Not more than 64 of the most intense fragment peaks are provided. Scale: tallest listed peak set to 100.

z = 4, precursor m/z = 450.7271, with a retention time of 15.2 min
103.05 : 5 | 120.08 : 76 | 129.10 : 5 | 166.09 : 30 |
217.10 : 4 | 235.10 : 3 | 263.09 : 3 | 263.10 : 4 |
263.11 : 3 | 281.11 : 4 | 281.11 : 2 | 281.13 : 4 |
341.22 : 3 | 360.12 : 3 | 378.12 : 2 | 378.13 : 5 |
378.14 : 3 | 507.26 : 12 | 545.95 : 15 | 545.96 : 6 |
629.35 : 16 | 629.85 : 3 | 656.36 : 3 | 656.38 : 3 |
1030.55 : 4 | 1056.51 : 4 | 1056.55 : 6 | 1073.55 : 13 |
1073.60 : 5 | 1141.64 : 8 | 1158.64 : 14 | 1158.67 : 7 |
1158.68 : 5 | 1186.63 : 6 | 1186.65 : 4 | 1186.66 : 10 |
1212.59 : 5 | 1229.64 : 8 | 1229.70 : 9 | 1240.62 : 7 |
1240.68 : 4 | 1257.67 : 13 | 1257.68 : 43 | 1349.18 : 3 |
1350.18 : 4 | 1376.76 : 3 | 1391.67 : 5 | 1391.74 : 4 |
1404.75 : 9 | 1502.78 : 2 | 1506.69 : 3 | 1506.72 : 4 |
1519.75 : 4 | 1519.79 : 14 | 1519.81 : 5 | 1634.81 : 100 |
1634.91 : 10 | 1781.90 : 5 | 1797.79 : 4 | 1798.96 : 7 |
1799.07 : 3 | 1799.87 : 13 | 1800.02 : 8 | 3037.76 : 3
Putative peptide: KFDRQGRGQIAFDDF
Probability: 0.90
Modifications: none; Formula: C80H118N24O24; Bond coverage: 6 of 14; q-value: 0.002; From protein: Programmed cell death protein 6 (PDCD6, O75340); Measured neutral mass: 1798.879 Da; Residues whose order the peaks leave open: K1-Q9
Explained peaks:
103.05 : 5 (?) | 120.08 : 76 (imm. F) | 129.10 : 5 (?) | 166.09 : 30 (y1) |
217.10 : 4 (?) | 235.10 : 3 (?) | 263.09 : 3 (?) | 263.10 : 4 (y2-H2O) |
263.11 : 3 (?) | 281.11 : 4 (?) | 281.11 : 2 (y2) | 281.13 : 4 (?) |
341.22 : 3 (?) | 360.12 : 3 (?) | 378.12 : 2 (?) | 378.13 : 5 (y3-H2O) |
378.14 : 3 (?) | 507.26 : 12 (b13+++) | 545.95 : 15 (?) | 545.96 : 6 (?) |
629.35 : 16 (b11++) | 629.85 : 3 (?) | 656.36 : 3 (?) | 656.38 : 3 (?) |
1030.55 : 4 (?) | 1056.51 : 4 (?) | 1056.55 : 6 (b9-NH3) | 1073.55 : 13 (b9) |
1073.60 : 5 (?) | 1141.64 : 8 (?) | 1158.64 : 14 (?) | 1158.67 : 7 (?) |
1158.68 : 5 (?) | 1186.63 : 6 (?) | 1186.65 : 4 (b10) | 1186.66 : 10 (?) |
1212.59 : 5 (?) | 1229.64 : 8 (?) | 1229.70 : 9 (?) | 1240.62 : 7 (?) |
1240.68 : 4 (?) | 1257.67 : 13 (?) | 1257.68 : 43 (b11) | 1349.18 : 3 (?) |
1350.18 : 4 (?) | 1376.76 : 3 (a12) | 1391.67 : 5 (y12-H2O) | 1391.74 : 4 (?) |
1404.75 : 9 (b12) | 1502.78 : 2 (?) | 1506.69 : 3 (?) | 1506.72 : 4 (y13-H2O) |
1519.75 : 4 (?) | 1519.79 : 14 (b13) | 1519.81 : 5 (?) | 1634.81 : 100 (b14) |
1634.91 : 10 (?) | 1781.90 : 5 (?) | 1797.79 : 4 (?) | 1798.96 : 7 (?) |
1799.07 : 3 (?) | 1799.87 : 13 (?) | 1800.02 : 8 (?) | 3037.76 : 3 (?)

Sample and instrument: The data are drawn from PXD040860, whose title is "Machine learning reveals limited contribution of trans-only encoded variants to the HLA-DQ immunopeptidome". The biological source of the sample is Homo sapiens. Conditions of this sample: run type: fraction series; strain: IHW09090; material: HLA-homozygous B lymphoblastoid cells; medium: RPMI with 15% fetal bovine serum and sodium pyruvate; extract: HLA-DQ-bound peptides (SPVL3 antibody affinity eluate); fraction: RP-HPLC fraction 21. Keep in mind that nobody digested this sample with a protease before measuring it. The mass spectrometer was TripleTOF 5600.